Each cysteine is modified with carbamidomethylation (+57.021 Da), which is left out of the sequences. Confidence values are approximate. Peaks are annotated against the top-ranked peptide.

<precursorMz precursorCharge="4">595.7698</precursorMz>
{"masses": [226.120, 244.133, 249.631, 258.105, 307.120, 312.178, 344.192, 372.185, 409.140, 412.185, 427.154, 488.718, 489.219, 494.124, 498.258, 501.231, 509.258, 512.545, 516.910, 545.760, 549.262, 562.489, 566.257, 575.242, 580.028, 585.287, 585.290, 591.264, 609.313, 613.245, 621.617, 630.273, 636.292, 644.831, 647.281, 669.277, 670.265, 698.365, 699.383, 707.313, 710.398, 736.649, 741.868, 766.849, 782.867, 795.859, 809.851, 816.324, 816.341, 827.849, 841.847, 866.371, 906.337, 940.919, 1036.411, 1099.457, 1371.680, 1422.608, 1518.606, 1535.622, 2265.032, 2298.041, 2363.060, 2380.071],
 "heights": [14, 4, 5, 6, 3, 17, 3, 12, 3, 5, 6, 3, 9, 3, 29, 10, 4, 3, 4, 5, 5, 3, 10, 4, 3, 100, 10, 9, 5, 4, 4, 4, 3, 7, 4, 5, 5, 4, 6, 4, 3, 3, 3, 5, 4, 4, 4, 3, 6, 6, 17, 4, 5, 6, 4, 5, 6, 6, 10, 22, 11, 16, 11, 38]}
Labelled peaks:
mz,ion
312.178,y2 +HR
498.258,y3 +W
249.631,y3++
585.290,y4 +S
609.313,y9++
644.831,y10++ +A
782.867,y12++ +EM[Oxidation]
2265.032,y18
244.133,b2 +DK
372.185,b3 +Q
501.231,b4 +E
630.273,b5 +E
816.341,b7 +GE
1535.622,b13
512.545,b13+++
841.847,b14++ +F
1371.680,y11-CH4SO
226.120,b2-H2O
613.245,b5-NH3
669.277,b6-H2O
670.265,b6-NH3
1099.457,b10-CH4SO
1518.606,b13-NH3
344.192,a3
591.264,precursor-H2O++++
Peptide call: DKQEEGEEM[Oxidation]AKEDFLSWHR
Assignment confidence: 99%
Theoretical neutral mass: 2379.0437 Da
Mass error: +2.7 ppm
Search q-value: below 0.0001
Precursor neutral mass: 2379.050 Da
Order taken from the database: G6-E7, E8-M9, K11-D13, H18-R19

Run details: Sample organism: Caulobacter vibrioides NA1000. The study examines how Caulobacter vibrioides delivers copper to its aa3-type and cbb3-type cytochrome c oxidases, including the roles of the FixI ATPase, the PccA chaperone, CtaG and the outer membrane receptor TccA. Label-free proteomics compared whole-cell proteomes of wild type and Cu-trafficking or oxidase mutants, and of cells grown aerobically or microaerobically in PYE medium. Conditions of this sample: strain: NA1000; material: whole cells. Digestion: trypsin. Acquisition was done on timsTOF Pro.